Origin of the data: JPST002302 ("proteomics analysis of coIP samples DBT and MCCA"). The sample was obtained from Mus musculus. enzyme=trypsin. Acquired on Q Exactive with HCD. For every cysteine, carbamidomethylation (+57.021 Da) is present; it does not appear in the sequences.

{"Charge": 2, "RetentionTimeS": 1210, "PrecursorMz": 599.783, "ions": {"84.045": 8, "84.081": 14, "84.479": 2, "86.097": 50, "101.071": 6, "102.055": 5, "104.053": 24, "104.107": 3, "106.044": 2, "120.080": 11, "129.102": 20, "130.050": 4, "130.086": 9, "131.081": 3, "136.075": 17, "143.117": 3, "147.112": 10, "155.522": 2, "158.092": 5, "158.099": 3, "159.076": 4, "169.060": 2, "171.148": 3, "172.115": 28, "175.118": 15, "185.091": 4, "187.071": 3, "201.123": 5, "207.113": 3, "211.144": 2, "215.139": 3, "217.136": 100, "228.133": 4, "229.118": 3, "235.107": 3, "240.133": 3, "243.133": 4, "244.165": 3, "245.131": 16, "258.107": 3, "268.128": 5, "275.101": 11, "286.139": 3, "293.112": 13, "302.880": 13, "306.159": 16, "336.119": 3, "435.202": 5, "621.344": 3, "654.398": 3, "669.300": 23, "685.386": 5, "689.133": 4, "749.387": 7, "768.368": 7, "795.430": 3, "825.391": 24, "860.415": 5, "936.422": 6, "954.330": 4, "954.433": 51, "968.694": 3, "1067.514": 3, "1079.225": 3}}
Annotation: y1 +R (175.118); y2 +M (306.159); y3 +E (435.202); y5 +AY (669.300); y6 +V (768.368); y7 +G (825.391); y8 +E (954.433); y9 +I (1067.514); b2 +MI (245.131); y1-NH3 (158.092); y8-H2O (936.422); a2 (217.136); internal EG-CO (159.076); internal EG-H2O (169.060); internal EG (187.071); internal AY-CO (207.113); internal IE-CO (215.139); internal GVA (228.133); internal AY (235.107); internal IE (243.133); internal EGV-H2O (268.128); internal YE-H2O (275.101); internal EGV (286.139); internal YE (293.112); immonium E-H2O (84.045); immonium L/I (86.097); immonium E (102.055); immonium M (104.053); immonium Y (136.075)
Suggested sequence: MIEGVAYEMR - 0.99
Mods: none
Chemical formula: C51H83N13O16S2
Calculated mass: 1197.5522 Da
Matched intensity: 68%
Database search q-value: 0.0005
Source protein: Myosin-binding protein C, cardiac-type (Mybpc3, O70468)
Residues: 832-841
Species: Mus musculus
Observed mass: 1197.551 Da
Order taken from the database: A6-Y7